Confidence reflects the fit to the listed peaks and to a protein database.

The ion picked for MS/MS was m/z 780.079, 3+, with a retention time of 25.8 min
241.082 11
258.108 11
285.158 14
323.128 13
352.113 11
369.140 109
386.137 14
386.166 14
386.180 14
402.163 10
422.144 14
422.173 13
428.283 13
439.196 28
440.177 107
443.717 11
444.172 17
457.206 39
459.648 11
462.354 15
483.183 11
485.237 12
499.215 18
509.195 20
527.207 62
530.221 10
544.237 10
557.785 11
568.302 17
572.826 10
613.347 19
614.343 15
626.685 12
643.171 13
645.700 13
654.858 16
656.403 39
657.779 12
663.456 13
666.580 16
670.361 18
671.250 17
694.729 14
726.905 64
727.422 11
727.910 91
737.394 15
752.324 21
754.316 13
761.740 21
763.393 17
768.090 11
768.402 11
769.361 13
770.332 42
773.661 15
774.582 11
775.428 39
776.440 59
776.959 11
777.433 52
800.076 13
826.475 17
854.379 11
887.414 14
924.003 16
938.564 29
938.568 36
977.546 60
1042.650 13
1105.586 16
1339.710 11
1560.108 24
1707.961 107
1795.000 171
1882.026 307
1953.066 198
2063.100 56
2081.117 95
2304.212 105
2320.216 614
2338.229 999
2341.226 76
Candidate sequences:
1. QEQASSGVVINGTEPGKPITPTK (99%)
Molecular formula: C100H168N28O36
Calculated monoisotopic mass: 2337.2176 Da
Intensity explained: 61%
Bonds covered: 12 of 22
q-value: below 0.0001
Stretches of unproven order: G7-V8, G12-E14, P15-K17, P18-K23
Peak identities: 656.403 is y(6), 938.568 is y(9), 613.347 is y(12)++, 1339.710 is y(13), 670.361 is y(13)++, 726.905 is y(14)++, 776.440 is y(15)++, 1707.961 is y(17), 1795.000 is y(18), 1882.026 is y(19), 1953.066 is y(20), 2081.117 is y(21), 1105.586 is y(22)++, 737.394 is y(22)+++, 258.108 is b(2), 386.166 is b(3), 457.206 is b(4), 544.237 is b(5), 2063.100 is y(21)-H2O, 241.082 is b(2)-NH3, 369.140 is b(3)-NH3, 439.196 is b(4)-H2O, 440.177 is b(4)-NH3, 527.207 is b(5)-NH3, 770.332 is b(8)-NH3, 2338.229 is precursor, 285.158 is internal-ING, 402.163 is internal-NGTE

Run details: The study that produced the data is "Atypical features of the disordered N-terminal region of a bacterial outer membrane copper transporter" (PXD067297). Sampled organism(s): Caulobacter vibrioides NA1000. Experimental condition: strain: NA1000; medium: PYE. Protein cleavage by trypsin. Mass spectrometer: timsTOF Pro.